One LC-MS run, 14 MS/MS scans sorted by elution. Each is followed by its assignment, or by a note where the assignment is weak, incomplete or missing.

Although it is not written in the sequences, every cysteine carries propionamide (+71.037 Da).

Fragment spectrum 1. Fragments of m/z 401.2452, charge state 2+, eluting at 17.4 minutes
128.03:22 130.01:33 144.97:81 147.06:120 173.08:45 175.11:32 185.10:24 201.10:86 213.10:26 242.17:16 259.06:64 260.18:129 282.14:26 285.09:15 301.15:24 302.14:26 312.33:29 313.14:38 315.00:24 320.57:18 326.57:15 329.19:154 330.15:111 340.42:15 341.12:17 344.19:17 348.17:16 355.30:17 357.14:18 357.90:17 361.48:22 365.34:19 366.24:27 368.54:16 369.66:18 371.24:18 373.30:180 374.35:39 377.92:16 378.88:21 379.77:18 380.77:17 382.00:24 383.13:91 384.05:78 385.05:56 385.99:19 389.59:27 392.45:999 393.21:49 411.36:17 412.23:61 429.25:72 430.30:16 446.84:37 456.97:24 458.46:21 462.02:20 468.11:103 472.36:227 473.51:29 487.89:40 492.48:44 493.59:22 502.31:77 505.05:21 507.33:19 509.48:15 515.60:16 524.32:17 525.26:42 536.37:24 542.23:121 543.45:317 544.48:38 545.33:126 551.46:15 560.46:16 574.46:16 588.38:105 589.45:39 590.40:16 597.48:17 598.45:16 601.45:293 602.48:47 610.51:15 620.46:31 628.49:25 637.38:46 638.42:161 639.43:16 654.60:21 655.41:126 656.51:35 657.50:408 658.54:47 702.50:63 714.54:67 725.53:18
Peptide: SGNAVILK
Confidence: very high, 99%
Explained peaks: 144.97: b2 | 147.06: y1 | 259.06: b3 | 260.18: y2 | 313.14: b4-NH3 | 329.19: y6(2+) | 373.30: y3 | 374.35: y3+i | 392.45: prec-H2O(2+) | 412.23: b5-NH3 | 429.25: b5 | 430.30: b5+i | 472.36: y4 | 473.51: y4+i | 542.23: b6 | 543.45: y5 | 544.48: y5+i | 637.38: b7-H2O | 638.42: b7-NH3 | 639.43: b7-NH3+i | 655.41: b7 | 656.51: b7+i | 657.50: y6 | 658.54: y6+i | 714.54: y7

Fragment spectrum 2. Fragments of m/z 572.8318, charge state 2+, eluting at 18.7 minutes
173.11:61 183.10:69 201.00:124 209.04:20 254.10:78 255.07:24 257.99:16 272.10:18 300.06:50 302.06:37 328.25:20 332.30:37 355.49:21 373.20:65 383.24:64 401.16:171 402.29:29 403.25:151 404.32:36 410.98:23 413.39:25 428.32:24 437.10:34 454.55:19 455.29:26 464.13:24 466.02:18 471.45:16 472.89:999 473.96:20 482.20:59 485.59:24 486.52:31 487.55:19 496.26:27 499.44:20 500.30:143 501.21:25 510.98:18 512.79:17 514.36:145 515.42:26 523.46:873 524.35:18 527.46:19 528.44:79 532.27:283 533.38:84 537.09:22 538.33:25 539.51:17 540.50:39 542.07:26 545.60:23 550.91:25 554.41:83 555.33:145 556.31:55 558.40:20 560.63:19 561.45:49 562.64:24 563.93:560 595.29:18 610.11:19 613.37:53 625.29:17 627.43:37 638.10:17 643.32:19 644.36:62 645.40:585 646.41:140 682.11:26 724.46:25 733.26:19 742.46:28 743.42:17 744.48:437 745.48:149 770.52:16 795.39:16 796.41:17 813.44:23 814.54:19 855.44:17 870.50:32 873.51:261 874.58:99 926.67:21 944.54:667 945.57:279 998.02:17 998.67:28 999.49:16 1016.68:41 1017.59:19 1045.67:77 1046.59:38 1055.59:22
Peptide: VTAEVIEAGKK
Confidence: very high, 99%
Explained peaks: 173.11: a2 | 183.10: b2-H2O | 201.00: b2 | 254.10: b3-H2O | 332.30: y3 | 373.20: a4 | 383.24: b4-H2O | 401.16: b4 | 402.29: b4+i | 403.25: y4 | 404.32: y4+i | 472.89: y9(2+) | 482.20: b5-H2O | 500.30: b5 | 501.21: b5+i | 514.36: y5-H2O or y10-H2O(2+) | 523.46: y10(2+) | 532.27: y5 | 533.38: y5+i | 563.93: prec-H2O(2+) | 613.37: b6 | 627.43: y6-H2O | 645.40: y6 | 646.41: y6+i | 724.46: b7-H2O | 742.46: b7 | 743.42: b7+i | 744.48: y7 | 745.48: y7+i | 813.44: b8 | 870.50: b9 | 873.51: y8 | 874.58: y8+i | 944.54: y9 | 945.57: y9+i | 998.67: b10 | 999.49: b10+i | 1045.67: y10 | 1046.59: y10+i

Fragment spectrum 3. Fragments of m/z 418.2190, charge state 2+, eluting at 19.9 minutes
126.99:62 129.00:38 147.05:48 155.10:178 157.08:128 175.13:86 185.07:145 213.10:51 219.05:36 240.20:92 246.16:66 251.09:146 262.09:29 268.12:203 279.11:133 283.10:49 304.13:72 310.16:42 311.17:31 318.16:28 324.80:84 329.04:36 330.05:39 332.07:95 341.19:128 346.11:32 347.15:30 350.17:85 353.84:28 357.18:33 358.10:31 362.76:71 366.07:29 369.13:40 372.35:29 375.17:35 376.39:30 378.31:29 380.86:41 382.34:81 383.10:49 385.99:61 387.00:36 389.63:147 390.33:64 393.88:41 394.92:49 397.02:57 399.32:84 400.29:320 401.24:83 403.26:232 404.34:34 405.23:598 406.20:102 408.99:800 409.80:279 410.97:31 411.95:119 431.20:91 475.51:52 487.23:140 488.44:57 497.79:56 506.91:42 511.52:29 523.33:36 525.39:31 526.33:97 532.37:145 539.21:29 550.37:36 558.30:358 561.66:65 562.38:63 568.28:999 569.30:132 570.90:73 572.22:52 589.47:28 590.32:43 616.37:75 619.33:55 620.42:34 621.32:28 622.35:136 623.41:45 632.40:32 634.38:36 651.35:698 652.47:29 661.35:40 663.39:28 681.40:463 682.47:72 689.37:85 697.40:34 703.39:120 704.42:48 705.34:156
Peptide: GPLYTER
Confidence: very high, 99%
Explained peaks: 155.10: b2 | 157.08: y1-H2O | 175.13: y1 | 240.20: a3 | 268.12: b3 | 304.13: y2 | 341.19: y5(2+) | 403.26: a4 | 405.23: y3 | 406.20: y3+i | 408.99: prec-H2O(2+) | 431.20: b4 | 532.37: b5 | 568.28: y4 | 569.30: y4+i | 661.35: b6 | 663.39: y5-H2O | 681.40: y5 | 682.47: y5+i

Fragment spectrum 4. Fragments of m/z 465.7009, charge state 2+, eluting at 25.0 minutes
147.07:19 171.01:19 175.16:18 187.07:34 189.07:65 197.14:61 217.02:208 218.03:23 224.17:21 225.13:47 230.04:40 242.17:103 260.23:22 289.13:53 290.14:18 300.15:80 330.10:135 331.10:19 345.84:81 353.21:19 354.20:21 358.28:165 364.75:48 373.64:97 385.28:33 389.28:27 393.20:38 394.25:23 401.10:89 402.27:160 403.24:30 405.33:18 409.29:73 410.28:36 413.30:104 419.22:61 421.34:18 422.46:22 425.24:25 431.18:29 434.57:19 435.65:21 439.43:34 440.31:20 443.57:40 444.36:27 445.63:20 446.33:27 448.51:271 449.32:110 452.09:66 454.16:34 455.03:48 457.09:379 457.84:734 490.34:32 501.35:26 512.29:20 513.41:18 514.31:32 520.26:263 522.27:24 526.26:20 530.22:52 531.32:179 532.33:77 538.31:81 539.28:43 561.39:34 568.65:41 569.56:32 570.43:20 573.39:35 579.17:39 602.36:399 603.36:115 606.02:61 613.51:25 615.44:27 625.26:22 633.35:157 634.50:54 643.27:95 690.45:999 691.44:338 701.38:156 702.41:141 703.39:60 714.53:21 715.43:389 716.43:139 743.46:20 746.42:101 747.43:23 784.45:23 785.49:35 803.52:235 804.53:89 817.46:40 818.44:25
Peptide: NDYEFSR
Confidence: moderate, 75%
Explained peaks: 175.16: y1 | 230.04: b2 | 393.20: b3 | 409.29: y3 | 457.09: prec-H2O(2+) | 520.26: y4-H2O | 522.27: b4 | 538.31: y4 | 701.38: y5

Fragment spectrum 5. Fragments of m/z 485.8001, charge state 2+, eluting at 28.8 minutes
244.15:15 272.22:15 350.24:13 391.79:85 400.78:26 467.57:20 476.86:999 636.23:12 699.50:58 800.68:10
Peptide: LGTPTVVVGK
Confidence: low, 60%
Explained peaks: 272.22: b3 | 391.79: y8-H2O(2+) | 400.78: y8(2+) | 476.86: prec-H2O(2+) | 699.50: y7

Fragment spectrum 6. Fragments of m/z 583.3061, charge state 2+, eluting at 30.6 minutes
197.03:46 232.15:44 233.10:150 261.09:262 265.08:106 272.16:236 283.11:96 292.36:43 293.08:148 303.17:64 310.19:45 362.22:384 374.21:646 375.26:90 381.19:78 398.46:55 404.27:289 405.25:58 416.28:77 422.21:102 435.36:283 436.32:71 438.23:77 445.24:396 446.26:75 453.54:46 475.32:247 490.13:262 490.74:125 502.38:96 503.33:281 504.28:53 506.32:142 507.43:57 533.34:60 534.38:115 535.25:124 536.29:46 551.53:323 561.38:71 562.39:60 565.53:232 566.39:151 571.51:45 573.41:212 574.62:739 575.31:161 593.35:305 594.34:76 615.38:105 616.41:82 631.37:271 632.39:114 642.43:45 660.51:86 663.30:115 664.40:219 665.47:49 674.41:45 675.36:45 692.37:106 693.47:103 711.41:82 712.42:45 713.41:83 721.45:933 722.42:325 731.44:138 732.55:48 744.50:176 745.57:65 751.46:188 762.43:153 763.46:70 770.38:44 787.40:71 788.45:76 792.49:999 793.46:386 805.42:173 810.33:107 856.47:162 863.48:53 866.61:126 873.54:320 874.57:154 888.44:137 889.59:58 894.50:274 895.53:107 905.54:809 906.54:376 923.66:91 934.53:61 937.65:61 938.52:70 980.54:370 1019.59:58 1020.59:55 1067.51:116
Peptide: M[Oxidation]ILAGASAYPR
Confidence: very high, 99%
Explained peaks: 233.10: a2 | 261.09: b2 | 272.16: y2 | 374.21: b3 | 375.26: b3+i | 435.36: y3 | 436.32: y3+i | 445.24: b4 | 446.26: b4+i | 502.38: b5 | 506.32: y4 | 507.43: y4+i | 573.41: b6 | 574.62: prec-H2O(2+) | 593.35: y5 | 594.34: y5+i | 642.43: b7-H2O | 660.51: b7 | 664.40: y6 | 665.47: y6+i | 713.41: b8-H2O | 721.45: y7 | 722.42: y7+i | 731.44: b8 | 732.55: b8+i | 792.49: y8 | 793.46: y8+i | 894.50: b9 | 895.53: b9+i | 905.54: y9 | 906.54: y9+i

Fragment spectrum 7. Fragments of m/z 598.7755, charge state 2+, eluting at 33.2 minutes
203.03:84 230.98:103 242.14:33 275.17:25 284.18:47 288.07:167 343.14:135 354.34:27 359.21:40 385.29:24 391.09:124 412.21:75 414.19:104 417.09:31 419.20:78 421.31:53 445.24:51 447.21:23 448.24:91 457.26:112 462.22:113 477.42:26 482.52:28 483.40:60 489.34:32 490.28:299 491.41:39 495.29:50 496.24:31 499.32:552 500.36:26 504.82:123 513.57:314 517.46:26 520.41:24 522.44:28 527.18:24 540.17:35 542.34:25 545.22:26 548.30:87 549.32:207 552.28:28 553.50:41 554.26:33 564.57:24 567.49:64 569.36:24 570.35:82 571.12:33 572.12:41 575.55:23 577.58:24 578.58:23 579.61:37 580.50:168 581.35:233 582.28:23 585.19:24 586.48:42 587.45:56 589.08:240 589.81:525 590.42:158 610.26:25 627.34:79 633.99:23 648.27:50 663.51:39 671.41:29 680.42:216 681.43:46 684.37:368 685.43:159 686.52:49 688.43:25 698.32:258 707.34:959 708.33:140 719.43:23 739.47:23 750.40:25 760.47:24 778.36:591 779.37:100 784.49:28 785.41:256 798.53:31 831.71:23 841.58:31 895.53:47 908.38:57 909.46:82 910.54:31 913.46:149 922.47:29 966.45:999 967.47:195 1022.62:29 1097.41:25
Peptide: VMGMAPYGDAGK
Confidence: very high, 99%
Explained peaks: 203.03: a2 | 230.98: b2 | 275.17: y3 | 288.07: b3 | 391.09: a4 | 419.20: b4 | 447.21: y5 | 462.22: a5 | 490.28: b5 | 491.41: b5+i | 549.32: y11(2+) | 569.36: b6-H2O | 589.81: prec-H2O(2+) | 610.26: y6 | 707.34: y7 | 708.33: y7+i | 750.40: b7 | 778.36: y8 | 779.37: y8+i | 909.46: y9 | 910.54: y9+i | 922.47: b9 | 966.45: y10 | 967.47: y10+i | 1097.41: y11

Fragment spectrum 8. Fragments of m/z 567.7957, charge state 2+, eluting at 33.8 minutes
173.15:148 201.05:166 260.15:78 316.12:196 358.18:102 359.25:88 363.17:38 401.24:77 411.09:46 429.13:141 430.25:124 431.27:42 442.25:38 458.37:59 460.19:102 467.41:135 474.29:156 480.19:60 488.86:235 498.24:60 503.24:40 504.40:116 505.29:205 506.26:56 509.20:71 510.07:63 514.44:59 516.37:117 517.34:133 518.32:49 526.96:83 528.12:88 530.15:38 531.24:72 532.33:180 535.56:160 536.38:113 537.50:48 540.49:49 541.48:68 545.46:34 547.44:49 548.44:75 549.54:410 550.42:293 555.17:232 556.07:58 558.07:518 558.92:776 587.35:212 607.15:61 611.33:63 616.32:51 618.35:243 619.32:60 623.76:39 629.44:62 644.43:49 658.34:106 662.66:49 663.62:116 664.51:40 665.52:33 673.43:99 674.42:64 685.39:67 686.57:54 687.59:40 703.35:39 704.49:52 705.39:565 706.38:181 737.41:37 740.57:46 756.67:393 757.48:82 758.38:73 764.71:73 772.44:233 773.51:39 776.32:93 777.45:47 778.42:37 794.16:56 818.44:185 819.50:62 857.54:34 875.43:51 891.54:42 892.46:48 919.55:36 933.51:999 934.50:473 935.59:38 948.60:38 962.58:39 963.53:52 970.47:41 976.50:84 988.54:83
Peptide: ASGM[Oxidation]NALDVIK
Confidence: very high, 99%
Explained peaks: 260.15: y2 | 363.17: b4 | 460.19: b5-NH3 or y8(2+) | 474.29: y4 | 488.86: y9(2+) | 530.15: b6-H2O | 531.24: b6-NH3 | 532.33: y10(2+) | 558.92: prec-H2O(2+) | 587.35: y5 | 658.34: y6 | 772.44: y7 | 773.51: y7+i | 776.32: b8 | 777.45: b8+i | 875.43: b9 | 919.55: y8 | 970.47: b10-H2O | 976.50: y9 | 988.54: b10

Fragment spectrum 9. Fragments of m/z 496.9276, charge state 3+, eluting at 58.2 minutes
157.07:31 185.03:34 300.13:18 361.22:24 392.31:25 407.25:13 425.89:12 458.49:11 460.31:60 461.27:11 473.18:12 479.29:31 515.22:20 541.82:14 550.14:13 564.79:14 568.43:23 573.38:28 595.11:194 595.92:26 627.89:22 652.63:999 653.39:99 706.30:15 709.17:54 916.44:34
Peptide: SFGDPSDPLLVSVR
Confidence: high, 90%
Explained peaks: 157.07: y1-H2O | 361.22: y3 | 392.31: y7(2+) | 460.31: y4 | 461.27: y4+i | 515.22: b10(2+) | 573.38: y5 | 627.89: y12(2+) | 706.30: b7 | 916.44: b9

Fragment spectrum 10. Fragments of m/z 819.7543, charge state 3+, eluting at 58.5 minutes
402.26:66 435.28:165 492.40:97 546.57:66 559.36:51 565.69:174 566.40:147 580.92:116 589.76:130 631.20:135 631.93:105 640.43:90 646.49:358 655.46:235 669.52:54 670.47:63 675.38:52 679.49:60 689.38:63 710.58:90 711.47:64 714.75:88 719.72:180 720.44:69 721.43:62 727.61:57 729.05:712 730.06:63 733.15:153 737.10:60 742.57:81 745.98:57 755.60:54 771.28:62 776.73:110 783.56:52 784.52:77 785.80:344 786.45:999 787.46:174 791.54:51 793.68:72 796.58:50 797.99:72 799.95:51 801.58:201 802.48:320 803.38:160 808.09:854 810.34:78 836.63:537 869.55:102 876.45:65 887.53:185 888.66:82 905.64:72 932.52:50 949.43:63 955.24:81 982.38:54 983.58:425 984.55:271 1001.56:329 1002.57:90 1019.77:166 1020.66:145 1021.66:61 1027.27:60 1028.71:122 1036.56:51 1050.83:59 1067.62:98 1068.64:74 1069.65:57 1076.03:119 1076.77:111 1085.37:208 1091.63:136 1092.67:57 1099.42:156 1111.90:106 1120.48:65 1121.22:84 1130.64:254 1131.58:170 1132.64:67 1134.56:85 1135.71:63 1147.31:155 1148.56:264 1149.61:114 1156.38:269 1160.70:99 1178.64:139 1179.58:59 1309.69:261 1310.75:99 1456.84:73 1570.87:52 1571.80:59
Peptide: LVRPYLYDASMFNTPSAEIAAK
Confidence: very high, 99%
Explained peaks: 402.26: y4 | 589.76: b10(2+) | 640.43: y12(2+) | 646.49: b11-H2O(2+) | 655.46: b11(2+) | 689.38: y7 | 729.05: b12(2+) | 742.57: b6 | 785.80: b13(2+) | 786.45: y8 | 787.46: y8+i | 836.63: b14(2+) | 869.55: y9-H2O | 887.53: y9 | 888.66: y9+i | 905.64: b7 | 983.58: y10-H2O | 1001.56: y10 | 1028.71: b18(2+) | 1076.03: b19-H2O(2+) | 1085.37: b19(2+) | 1091.63: b9 | 1092.67: b9+i | 1130.64: y11-H2O | 1131.58: y11-H2O+i | 1147.31: b21-H2O(2+) | 1148.56: y11 | 1149.61: y11+i | 1156.38: b21(2+) | 1160.70: b10-H2O | 1178.64: b10 | 1179.58: b10+i | 1309.69: b11 | 1310.75: b11+i | 1456.84: b12 | 1570.87: b13 | 1571.80: b13+i

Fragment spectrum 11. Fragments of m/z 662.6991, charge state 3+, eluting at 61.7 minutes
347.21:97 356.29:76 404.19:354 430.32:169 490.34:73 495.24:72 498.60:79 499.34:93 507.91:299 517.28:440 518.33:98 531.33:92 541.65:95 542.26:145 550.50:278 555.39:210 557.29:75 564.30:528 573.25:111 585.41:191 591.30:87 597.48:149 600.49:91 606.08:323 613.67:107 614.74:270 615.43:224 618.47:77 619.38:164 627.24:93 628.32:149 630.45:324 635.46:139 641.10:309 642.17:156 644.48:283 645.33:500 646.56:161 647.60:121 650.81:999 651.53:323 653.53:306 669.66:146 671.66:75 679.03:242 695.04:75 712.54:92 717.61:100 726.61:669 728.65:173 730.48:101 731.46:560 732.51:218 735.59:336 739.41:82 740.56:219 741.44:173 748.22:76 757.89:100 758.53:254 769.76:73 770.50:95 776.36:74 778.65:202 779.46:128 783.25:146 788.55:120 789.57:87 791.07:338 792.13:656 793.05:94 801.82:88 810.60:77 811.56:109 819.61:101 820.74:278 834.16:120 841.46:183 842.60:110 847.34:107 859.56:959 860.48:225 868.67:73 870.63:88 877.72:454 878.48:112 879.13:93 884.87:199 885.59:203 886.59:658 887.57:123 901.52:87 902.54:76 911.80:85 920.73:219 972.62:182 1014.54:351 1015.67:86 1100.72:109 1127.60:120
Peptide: TLSQTQVQQIQTLIGEAK
Confidence: very high, 99%
Explained peaks: 347.21: y3 | 404.19: y4 | 430.32: b4 | 507.91: b9(2+) | 517.28: y5 | 518.33: y5+i | 531.33: b5 | 564.30: b10(2+) | 630.45: y6 | 679.03: b12(2+) | 726.61: b13-H2O(2+) | 728.65: y13(2+) | 730.48: a7 | 731.46: y7 | 732.51: y7+i | 735.59: b13(2+) | 758.53: b7 | 792.13: b14(2+) | 820.74: b15(2+) | 859.56: y8 | 860.48: y8+i | 886.59: y16(2+) or b8 | 920.73: b17(2+) | 972.62: y9 | 1014.54: b9 | 1015.67: b9+i | 1100.72: y10 | 1127.60: b10

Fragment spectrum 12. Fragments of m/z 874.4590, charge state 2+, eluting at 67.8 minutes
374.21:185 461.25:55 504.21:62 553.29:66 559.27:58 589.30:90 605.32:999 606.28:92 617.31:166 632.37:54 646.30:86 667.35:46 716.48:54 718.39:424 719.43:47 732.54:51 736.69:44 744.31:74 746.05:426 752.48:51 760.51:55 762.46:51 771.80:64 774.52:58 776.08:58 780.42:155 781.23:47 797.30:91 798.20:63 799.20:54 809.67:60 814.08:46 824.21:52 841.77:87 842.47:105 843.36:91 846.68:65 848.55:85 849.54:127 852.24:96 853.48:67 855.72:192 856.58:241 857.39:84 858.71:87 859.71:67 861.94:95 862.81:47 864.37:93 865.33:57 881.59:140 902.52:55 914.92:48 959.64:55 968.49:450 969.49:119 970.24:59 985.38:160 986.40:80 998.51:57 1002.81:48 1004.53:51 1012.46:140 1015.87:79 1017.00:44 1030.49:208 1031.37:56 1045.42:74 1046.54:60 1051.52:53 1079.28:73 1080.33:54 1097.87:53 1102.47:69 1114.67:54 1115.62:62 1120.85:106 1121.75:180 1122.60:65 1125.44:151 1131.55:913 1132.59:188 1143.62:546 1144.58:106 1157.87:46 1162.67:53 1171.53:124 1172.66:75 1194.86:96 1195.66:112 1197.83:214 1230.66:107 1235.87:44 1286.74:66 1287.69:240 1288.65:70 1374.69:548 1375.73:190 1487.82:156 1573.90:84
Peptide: M[Oxidation]LISGVYSYLPLGYR
Confidence: very high, 99%
Explained peaks: 374.21: b3 | 461.25: b4 | 589.30: a6 | 605.32: y5 | 606.28: y5+i | 617.31: b6 | 718.39: y6 | 719.43: y6+i | 762.46: b7-H2O | 780.42: b7 | 781.23: b7+i | 864.37: y7-NH3 | 865.33: y7-NH3+i | 881.59: y7 | 968.49: y8 | 969.49: y8+i | 1012.46: b9-H2O | 1030.49: b9 | 1031.37: b9+i | 1115.62: a10 | 1131.55: y9 | 1132.59: y9+i | 1143.62: b10 | 1144.58: b10+i | 1230.66: y10 | 1287.69: y11 | 1288.65: y11+i | 1374.69: y12 | 1375.73: y12+i | 1487.82: y13 | 1573.90: b14

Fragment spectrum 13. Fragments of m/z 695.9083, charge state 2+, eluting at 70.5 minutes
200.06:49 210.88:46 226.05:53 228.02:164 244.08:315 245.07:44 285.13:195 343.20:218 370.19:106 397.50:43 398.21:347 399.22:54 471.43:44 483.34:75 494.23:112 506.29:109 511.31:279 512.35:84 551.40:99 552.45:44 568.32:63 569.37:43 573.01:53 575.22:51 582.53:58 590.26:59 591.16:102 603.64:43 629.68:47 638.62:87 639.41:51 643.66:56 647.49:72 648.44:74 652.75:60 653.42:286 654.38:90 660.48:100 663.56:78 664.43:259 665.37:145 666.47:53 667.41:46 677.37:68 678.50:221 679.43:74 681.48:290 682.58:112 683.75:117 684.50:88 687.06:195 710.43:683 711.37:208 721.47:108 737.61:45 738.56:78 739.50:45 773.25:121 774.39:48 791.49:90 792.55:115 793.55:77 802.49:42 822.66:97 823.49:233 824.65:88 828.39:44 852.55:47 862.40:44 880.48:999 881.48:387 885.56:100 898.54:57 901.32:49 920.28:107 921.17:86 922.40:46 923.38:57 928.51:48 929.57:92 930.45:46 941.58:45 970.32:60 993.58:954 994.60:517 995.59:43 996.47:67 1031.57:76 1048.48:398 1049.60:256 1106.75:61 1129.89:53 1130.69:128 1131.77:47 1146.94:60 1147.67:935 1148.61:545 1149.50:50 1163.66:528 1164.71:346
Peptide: NIGIIGLGFYVPK
Confidence: very high, 99%
Explained peaks: 200.06: a2 | 228.02: b2 | 244.08: y2 | 285.13: b3 | 343.20: y3 | 370.19: a4 | 398.21: b4 | 399.22: b4+i | 483.34: a5 | 494.23: b5-NH3 | 506.29: y4 | 511.31: b5 | 512.35: b5+i | 551.40: b6-NH3 | 552.45: b6-NH3+i | 568.32: b6 | 653.42: y5 | 654.38: y5+i | 664.43: b7-NH3 | 665.37: b7-NH3+i | 681.48: b7 | 682.58: b7+i | 687.06: prec-H2O(2+) | 710.43: y6 | 711.37: y6+i | 721.47: b8-NH3 | 738.56: b8 | 739.50: b8+i | 823.49: y7 | 824.65: y7+i | 880.48: y8 | 881.48: y8+i | 885.56: b9 | 993.58: y9 | 994.60: y9+i | 1031.57: b10-NH3 | 1048.48: b10 | 1049.60: b10+i | 1106.75: y10 | 1130.69: b11-NH3 | 1131.77: b11-NH3+i | 1147.67: b11 | 1148.61: b11+i | 1163.66: y11 | 1164.71: y11+i

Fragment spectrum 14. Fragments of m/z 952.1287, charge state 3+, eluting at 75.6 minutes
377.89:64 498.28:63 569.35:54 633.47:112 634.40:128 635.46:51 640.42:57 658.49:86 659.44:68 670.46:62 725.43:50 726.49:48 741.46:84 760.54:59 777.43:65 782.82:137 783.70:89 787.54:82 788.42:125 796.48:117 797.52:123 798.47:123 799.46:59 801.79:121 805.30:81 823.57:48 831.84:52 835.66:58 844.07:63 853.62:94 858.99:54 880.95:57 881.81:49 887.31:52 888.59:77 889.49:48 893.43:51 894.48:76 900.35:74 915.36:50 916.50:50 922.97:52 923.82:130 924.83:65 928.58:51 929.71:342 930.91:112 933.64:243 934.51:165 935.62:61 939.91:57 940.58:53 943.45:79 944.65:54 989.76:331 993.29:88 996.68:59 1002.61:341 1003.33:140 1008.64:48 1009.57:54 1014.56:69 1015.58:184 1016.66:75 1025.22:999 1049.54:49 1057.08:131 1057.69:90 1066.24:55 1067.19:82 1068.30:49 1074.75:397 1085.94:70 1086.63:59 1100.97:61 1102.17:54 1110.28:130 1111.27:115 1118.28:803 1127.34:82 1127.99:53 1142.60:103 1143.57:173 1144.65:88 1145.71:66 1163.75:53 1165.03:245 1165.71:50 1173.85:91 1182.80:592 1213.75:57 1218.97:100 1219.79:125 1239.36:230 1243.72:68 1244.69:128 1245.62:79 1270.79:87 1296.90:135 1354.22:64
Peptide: M[Oxidation]DDLESVASDLSAVLGSVSPIKDM[Oxidation]QSK
Confidence: very high, 99%
Explained peaks: 788.42: y15(2+) or b7-H2O | 888.59: y17(2+) | 989.76: y19(2+) | 1025.22: y20(2+) | 1049.54: y9 | 1074.75: y21(2+) | 1118.28: y22(2+) | 1173.85: b23(2+) or y23-H2O(2+) | 1182.80: y23(2+) | 1239.36: y24(2+) | 1296.90: y25(2+) | 1354.22: y26(2+)

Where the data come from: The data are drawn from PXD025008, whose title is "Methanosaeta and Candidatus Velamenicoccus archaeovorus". Digestion: trypsin. How were the spectra acquired? On LTQ Orbitrap Velos, using CID. Fragment tolerance: 0.5 m/z.